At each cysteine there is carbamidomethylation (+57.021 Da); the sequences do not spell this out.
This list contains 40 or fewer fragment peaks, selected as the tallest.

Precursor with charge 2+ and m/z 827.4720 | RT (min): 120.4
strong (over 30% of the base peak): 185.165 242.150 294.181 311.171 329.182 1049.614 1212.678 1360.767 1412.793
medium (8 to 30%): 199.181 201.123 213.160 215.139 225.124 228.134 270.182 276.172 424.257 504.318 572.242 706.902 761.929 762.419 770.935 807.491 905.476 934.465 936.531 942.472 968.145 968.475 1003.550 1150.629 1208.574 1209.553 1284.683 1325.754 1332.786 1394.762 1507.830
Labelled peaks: 294.181 -> y2, 504.318 -> y4, 807.491 -> y6, 936.531 -> y7, 1049.614 -> y8, 1212.678 -> y9, 1325.754 -> y10, 1412.793 -> y11, 706.902 -> y11^2+, 770.935 -> y12^2+, 242.150 -> b2, 329.182 -> b3, 1003.550 -> b8, 1150.629 -> b9, 1360.767 -> b11, 1507.830 -> b12, 276.172 -> y2-18, 761.929 -> y12-18^2+, 762.419 -> y12-17^2+, 225.124 -> b2-17, 311.171 -> b3-18, 424.257 -> b4-18, 201.123 -> internal-SI
Plausible peptides:
#1 IQSIYLERFPIFK, probability 99%
Mods: none; Calculated monoisotopic mass: 1652.9290 Da; Backbone bonds with an ion: 11 of 12; Organism: Homo sapiens; Order not fixed by the main ion series: P10-I11

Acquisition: The biological material was derived from Homo sapiens. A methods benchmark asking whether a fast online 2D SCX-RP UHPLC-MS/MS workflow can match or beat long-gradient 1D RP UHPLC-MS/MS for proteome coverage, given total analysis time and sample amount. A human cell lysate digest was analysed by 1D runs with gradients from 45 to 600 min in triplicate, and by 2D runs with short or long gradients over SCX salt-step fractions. Sample details: run type: fraction series; material: cell lysate tryptic digest; method: 2D SCX-RP UHPLC-MS/MS, long gradients; fraction: SCX 100 mM salt step. Digestion protease: trypsin. Fragment ions were generated by HCD.